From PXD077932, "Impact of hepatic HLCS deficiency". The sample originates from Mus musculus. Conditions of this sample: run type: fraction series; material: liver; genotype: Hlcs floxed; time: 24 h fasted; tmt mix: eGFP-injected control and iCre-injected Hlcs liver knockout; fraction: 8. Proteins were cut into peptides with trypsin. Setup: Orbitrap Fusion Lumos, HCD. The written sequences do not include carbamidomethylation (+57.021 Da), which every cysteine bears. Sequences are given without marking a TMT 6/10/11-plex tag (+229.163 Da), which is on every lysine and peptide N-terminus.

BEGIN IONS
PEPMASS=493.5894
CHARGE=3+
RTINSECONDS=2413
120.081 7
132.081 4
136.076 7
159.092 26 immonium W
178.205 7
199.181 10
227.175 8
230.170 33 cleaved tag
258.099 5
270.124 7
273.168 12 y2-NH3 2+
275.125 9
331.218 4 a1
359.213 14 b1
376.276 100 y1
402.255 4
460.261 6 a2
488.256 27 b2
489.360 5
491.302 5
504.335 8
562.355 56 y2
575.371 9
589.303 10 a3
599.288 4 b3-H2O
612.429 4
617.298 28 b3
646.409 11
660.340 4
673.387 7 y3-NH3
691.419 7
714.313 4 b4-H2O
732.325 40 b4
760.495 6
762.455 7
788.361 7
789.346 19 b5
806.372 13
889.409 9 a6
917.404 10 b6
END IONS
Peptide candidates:
- EEEDGQWK: confident
Modifications: only the fixed ones | Calculated mass: 1477.7455 Da | Error: +0.6 ppm | Matched intensity: 73% | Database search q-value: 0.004 | From protein: Protein SEC13 homolog (Sec13, Q9D1M0) | Species: Mus musculus | Order not shown by the fragments: none